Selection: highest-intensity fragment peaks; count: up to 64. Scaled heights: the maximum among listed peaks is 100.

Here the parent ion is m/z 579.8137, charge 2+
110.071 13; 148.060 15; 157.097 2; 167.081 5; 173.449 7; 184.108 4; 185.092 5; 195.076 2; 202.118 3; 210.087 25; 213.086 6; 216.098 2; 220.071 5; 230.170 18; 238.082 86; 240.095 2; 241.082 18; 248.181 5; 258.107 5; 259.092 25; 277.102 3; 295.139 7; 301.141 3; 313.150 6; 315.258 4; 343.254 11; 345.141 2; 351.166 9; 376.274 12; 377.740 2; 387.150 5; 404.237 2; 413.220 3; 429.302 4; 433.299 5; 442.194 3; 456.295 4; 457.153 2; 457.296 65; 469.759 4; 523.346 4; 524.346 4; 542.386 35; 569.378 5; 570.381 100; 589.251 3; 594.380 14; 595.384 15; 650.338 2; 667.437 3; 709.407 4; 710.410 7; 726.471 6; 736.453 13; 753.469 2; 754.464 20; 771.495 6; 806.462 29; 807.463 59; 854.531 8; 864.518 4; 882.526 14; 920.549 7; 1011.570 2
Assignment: (tmt)-LNLPSQEE (prob. 99%)
Molecular formula: C47[13C]4H84N11[15N]O18; Monoisotopic mass: 1157.6131 Da; Intensity explained: 51%; Protein match: Small ribosomal subunit protein mS78 (rPPR3a) (At1g55890, Q9LG23); Organism: Arabidopsis thaliana
What each peak is:
| m/z | ion |
|---|---|
| 148.060 | y1 |
| 157.097 | internal-PS-CO |
| 167.081 | internal-PS-H2O |
| 185.092 | internal-PS |
| 216.098 | internal-SQ |
| 230.170 | cleaved tag |
| 240.095 | internal-QE-H2O |
| 258.107 | internal-QE |
| 259.092 | y2-H2O |
| 277.102 | y2 |
| 295.139 | internal-PSQ-H2O |
| 313.150 | internal-PSQ |
| 315.258 | a1 |
| 343.254 | b1 |
| 345.141 | internal-SQE |
| 387.150 | y3-H2O |
| 429.302 | a2 |
| 442.194 | internal-PSQE |
| 457.296 | b2 |
| 542.386 | a3 |
| 570.381 | b3 |
| 589.251 | y5 |
| 667.437 | b4 |
| 726.471 | a5 |
| 736.453 | b5-H2O |
| 754.464 | b5 |
| 854.531 | a6 |
| 864.518 | b6-H2O |
| 882.526 | b6 |
| 1011.570 | b7 |

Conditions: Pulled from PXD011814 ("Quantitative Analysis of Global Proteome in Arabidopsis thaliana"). The sample was obtained from Arabidopsis thaliana. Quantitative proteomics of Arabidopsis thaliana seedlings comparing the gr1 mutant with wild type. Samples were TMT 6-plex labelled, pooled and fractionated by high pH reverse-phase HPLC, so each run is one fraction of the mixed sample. Experimental condition: material: seedling. Digestion was done with trypsin. Instrument: Q Exactive; fragmentation: HCD.